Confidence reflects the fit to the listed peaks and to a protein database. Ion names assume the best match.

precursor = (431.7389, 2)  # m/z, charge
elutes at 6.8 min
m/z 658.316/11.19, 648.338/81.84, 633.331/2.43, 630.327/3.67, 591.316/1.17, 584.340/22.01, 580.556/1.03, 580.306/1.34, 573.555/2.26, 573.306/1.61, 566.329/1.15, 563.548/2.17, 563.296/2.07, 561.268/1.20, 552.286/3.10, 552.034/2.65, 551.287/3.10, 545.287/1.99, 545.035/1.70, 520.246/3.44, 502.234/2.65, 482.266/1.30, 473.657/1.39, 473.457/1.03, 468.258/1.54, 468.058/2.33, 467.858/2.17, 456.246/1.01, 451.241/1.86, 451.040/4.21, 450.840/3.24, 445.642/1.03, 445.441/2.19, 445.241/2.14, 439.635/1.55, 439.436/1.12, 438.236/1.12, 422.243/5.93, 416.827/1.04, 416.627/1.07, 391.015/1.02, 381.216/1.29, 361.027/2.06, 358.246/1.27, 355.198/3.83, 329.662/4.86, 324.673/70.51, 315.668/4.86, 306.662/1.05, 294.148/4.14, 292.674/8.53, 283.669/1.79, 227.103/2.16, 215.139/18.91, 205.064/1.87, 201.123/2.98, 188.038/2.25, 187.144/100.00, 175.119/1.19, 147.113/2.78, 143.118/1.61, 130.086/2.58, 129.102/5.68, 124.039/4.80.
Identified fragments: y1 = 147.113, y2 = 294.148, y3 = 422.243, y4 = 551.287, y5 = 648.338, y5^2+ = 324.673, y6^2+ = 381.216, b2 = 215.139, y1-H2O = 129.102, y1-NH3 = 130.086, y3-CH4SO = 358.246, y5-CH4SO = 584.340, y5-H2O = 630.327, y5-CH4SO^2+ = 292.674, y5-H2O^2+ = 315.668, a2 = 187.144, int PE = 227.103, int PEK = 355.198, int PEKM(ox) = 502.234
Candidate: TIPEKM(ox)K
Chance of being right: 99%
Mods: oxidation on M6
Elemental formula: C37H67N9O12S
Calculated mass: 861.4630 Da
Matched intensity: 78%
Cleavages seen: 6 of 6
Organism: Mus musculus
Observed mass: 861.463 Da
Order not fixed by the main ion series: none

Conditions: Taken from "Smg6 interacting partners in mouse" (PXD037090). The sample derives from Mus musculus. Conditions of this sample: material: chromatoid body from testis; genotype: Smg6 germ-cell conditional knockout (Ngn3-Cre); extract: DDX4 immunoprecipitation (chromatoid body isolation). The peptides result from digestion with trypsin. Tandem mass spectra were obtained on LTQ Orbitrap Elite by means of HCD fragmentation.